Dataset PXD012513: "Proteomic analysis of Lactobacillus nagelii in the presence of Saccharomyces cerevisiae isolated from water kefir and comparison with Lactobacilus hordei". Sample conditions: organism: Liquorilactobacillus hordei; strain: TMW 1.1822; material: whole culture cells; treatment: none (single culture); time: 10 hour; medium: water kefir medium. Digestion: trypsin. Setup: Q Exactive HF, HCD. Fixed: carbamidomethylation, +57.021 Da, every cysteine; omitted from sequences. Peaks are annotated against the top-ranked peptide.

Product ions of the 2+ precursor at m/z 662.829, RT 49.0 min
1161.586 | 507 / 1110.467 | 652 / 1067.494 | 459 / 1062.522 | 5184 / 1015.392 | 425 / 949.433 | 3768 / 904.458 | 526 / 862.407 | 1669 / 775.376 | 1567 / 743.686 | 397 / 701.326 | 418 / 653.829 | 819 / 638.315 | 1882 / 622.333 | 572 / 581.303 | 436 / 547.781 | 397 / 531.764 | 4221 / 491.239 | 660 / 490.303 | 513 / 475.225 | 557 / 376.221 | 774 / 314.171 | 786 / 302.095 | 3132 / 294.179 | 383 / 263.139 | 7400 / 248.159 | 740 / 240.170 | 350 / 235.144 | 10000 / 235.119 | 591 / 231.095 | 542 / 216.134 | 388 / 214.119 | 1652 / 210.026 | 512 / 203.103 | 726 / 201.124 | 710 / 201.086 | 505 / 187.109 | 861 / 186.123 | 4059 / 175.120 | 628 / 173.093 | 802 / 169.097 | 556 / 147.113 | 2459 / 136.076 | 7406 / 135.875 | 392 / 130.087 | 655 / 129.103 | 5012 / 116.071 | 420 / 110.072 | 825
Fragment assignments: H immonium at 110.072, y1-H2O at 129.103, y1-NH3 at 130.087, Y immonium at 136.076, y1 at 147.113, internal LS at 201.124, a2 at 235.144, y2 at 248.159, b2 at 263.139, b3 at 376.221, y8(2+) at 475.225, y4 at 491.239, y9(2+) at 531.764, y10(2+) at 581.303, y5 at 638.315, parent-H2O(2+) at 653.829, y6 at 775.376, y7 at 862.407, y8 at 949.433, y9 at 1062.522, y10 at 1161.586
Putative peptide: YVLSSHFENTK
Assignment confidence: almost certain
Intensity explained: 73%
Bond coverage: 9 of 10
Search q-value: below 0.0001
Protein match: Dipeptidase (BSQ49_05420, A0A3Q8CXH2)
Residues: 285-295
Neutral mass: 1323.643 Da